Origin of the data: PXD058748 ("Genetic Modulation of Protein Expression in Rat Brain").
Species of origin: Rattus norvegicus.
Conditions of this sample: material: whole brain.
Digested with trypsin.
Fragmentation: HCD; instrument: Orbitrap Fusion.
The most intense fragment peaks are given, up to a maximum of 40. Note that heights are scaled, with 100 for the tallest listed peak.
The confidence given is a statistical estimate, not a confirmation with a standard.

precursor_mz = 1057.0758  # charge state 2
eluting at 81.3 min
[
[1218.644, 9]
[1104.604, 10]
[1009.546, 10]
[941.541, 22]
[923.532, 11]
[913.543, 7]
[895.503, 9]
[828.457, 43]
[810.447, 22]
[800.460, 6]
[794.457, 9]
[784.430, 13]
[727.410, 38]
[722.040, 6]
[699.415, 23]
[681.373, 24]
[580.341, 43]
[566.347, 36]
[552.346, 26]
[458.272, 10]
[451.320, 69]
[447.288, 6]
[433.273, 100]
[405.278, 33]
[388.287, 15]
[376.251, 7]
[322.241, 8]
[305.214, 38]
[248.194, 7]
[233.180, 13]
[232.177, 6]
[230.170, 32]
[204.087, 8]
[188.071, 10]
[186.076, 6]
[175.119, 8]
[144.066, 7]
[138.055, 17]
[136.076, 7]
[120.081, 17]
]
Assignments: y(1) +K(+304.21) at 451.320 | y(2) +D at 566.347 | y(3) +D at 681.373 | y(4) +L at 794.457 | y(5) +T at 895.503 | y(6) +N at 1009.546 | b(1) +(+304.21)-Q at 433.273 | b(2) +F at 580.341 | b(3) +F at 727.410 | b(4) +T at 828.457 | b(5) +L at 941.541 | b(6) +Y at 1104.604 | b(7) +N at 1218.644 | b(4)-H2O at 810.447 | b(5)-H2O at 923.532 | a(1) at 405.278 | a(2) at 552.346 | a(3) at 699.415 | a(4) at 800.460 | a(5) at 913.543 | imm. F at 120.081 | imm. Y at 136.076 | intact tag at 305.214
Rank 1: (+304.21)-QFFTLYNTLDDK(+304.21) (confidence 0.99)
PTMs: a TMTpro tag on the N-terminus and a TMTpro tag on K12; Monoisotopic mass: 2112.1389 Da; Error: -0.9 ppm; Share of listed intensity explained: 78%; Cleavages seen: 11 of 11; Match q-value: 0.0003; From protein: Coiled-coil domain-containing protein 93 (Ccdc93, Q5BJT7); Residues: 515-526